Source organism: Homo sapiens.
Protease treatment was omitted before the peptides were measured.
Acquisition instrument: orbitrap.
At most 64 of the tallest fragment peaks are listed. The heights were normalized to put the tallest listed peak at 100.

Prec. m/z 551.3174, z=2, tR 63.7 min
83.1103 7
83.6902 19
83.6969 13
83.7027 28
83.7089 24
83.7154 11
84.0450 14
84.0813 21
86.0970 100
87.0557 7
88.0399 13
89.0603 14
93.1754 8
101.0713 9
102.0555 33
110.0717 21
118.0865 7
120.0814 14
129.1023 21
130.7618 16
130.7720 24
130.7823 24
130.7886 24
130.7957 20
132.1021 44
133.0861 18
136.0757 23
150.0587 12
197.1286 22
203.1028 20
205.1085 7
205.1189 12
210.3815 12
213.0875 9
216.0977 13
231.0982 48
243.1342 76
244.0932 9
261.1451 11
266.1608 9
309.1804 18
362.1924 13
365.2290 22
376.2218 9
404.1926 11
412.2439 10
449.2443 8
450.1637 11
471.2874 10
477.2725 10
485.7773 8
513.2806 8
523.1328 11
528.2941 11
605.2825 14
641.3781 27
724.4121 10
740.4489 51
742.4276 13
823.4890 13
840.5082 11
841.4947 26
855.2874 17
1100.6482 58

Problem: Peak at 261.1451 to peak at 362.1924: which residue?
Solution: The difference is 101.0473, which corresponds to threonine (T), residue mass 101.0477.

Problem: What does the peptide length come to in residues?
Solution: Peptide length = 9 residues.

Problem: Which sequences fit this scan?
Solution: KHVYLVTEL
Confidence: confident, 99%

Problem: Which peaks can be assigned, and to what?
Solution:
84.05	imm E-H2O
84.08	imm K-NH3
86.10	imm L/I
102.06	imm E
110.07	imm H
132.10	y1
136.08	imm Y
243.13	y2-H2O
261.15	y2
266.16	b2
362.19	y3
365.23	b3
376.22	int(VYL)
412.24	b7-H2O^2
477.27	int(YLVT)
485.78	b8^2
513.28	int(HVYL)
528.29	b4
641.38	b5
740.45	b6
823.49	b7-H2O
841.49	b7

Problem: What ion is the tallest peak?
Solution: The peak at m/z 86.0970 is imm L/I: the immonium ion of leucine or isoleucine.

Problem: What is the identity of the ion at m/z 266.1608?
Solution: The signal at m/z 266.1608 corresponds to b2, namely the first 2 residues (KH), charge 1+.